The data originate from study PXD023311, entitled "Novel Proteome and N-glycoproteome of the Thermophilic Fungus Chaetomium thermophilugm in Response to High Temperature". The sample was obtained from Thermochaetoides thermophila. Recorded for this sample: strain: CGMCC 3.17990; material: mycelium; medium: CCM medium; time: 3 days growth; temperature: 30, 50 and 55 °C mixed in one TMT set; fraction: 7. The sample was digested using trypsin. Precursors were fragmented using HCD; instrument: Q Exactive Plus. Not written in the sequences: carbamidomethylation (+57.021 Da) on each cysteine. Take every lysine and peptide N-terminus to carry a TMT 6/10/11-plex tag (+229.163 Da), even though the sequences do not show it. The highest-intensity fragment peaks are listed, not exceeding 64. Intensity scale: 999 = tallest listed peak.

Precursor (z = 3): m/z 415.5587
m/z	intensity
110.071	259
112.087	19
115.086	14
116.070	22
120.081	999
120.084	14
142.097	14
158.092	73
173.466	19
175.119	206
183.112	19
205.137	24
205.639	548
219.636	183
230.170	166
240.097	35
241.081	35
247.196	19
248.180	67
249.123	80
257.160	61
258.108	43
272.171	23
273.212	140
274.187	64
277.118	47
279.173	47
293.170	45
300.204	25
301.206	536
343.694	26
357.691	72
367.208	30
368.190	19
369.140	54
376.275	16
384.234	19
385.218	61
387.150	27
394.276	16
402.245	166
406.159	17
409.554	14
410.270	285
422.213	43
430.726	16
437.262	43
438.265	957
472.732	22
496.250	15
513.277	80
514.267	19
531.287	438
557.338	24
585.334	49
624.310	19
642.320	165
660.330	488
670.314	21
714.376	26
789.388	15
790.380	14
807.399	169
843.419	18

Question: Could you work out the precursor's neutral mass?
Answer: 1243.654 Da, which is the difference m/z − 1.00728 multiplied by 3.

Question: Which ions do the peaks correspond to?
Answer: [(120.08, "imm(F)"), (438.27, "b2"), (301.21, "b1"), (660.33, "y5"), (531.29, "y4"), (410.27, "a2"), (110.07, "imm(H)"), (175.12, "y1"), (219.64, "b2²⁺"), (807.40, "y6"), (230.17, "tag ion"), (402.25, "y3"), (642.32, "y5-H2O"), (273.21, "a1"), (249.12, "internal FE-CO"), (513.28, "y4-H2O"), (158.09, "y1-NH3"), (357.69, "b4²⁺"), (274.19, "y2"), (257.16, "y2-NH3"), (385.22, "y3-NH3"), (369.14, "internal EEQ-H2O"), (585.33, "b3"), (277.12, "internal FE"), (293.17, "b3²⁺"), (258.11, "internal EQ"), (422.21, "b5²⁺"), (240.10, "internal EQ-H2O"), (387.15, "internal EEQ"), (714.38, "b4"), (557.34, "a3"), (472.73, "y7²⁺"), (112.09, "imm(R-NH3)"), (384.23, "y3-H2O"), (843.42, "b5"), (406.16, "internal FEE"), (789.39, "y6-H2O"), (409.55, "precursor-H2O³⁺")]

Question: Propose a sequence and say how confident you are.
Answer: AHFEEQVR
Estimated probability: 99%